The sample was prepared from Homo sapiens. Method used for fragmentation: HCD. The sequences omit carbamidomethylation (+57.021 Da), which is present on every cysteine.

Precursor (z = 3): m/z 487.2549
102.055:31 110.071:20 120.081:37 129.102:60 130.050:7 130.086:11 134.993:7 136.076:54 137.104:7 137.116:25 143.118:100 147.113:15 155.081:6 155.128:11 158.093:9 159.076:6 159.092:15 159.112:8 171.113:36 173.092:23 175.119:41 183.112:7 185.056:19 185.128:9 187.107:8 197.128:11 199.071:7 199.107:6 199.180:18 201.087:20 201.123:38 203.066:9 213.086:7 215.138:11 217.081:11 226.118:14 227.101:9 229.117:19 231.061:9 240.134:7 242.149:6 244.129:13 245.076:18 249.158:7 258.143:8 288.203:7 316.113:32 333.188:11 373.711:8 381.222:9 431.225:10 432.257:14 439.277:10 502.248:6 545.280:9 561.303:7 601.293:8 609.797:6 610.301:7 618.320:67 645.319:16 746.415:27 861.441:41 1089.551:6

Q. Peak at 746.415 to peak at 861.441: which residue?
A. Observed difference: 115.026. Matching residue: aspartate (D). Residue mass: 115.027.

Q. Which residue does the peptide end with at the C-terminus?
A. R = arginine.

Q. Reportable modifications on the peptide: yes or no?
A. None to report.

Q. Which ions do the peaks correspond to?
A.
- a2, 143.118
- y6, 618.320
- y8, 861.441
- y1, 175.119
- b2, 171.113
- internal-AED, 316.113
- E immonium, 102.055
- y7, 746.415
- y12(2+), 645.319
- y4, 432.257
- y3, 333.188
- y8(2+), 431.225
- y10(2+), 545.280
- y1-NH3, 158.093
- y7(2+), 373.711
- y6-NH3, 601.293
- internal-VSA, 258.143
- y11(2+) 13C, 610.301
- y5, 561.303
- internal-VSA-H2O, 240.134
- y11(2+), 609.797
- y10, 1089.551
- b3, 242.149

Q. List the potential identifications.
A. GLAEDIDKGEVSAR
Probability correct: 0.99

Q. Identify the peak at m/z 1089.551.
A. The peak at m/z 1089.551 is the ion y10, which here means the last 10 residues (DIDKGEVSAR), charge 1+.

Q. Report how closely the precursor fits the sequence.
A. Theoretical m/z = 487.2511, thus error = +7.8 ppm.

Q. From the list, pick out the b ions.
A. b2 and b3.

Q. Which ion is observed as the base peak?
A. Peak m/z 143.118 -> a2: the first 2 residues (GL), charge 1+, minus CO.